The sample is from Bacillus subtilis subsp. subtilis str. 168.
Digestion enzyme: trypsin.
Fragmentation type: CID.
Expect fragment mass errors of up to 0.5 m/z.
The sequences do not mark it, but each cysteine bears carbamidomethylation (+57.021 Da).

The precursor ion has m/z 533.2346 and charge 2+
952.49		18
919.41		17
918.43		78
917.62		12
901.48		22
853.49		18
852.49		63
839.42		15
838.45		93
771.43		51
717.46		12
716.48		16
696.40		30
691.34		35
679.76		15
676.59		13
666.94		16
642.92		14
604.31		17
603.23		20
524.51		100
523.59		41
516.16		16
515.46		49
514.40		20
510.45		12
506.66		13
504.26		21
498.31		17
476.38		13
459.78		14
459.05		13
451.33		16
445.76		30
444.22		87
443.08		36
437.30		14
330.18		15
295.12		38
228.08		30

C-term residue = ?
That is glutamate (E).

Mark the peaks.
y2 (295.12); y5 (604.31); y6 (691.34); y7 (838.45); y8 (952.49); b2 (228.08); b7 (771.43); b8 (918.43); b8 2+ (459.78); b8-NH3 (901.48); parent-H2O 2+ (524.51); y7 isotope (839.42); b8 isotope (919.41)

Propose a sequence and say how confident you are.
1. LNFSHGDFE [almost certain]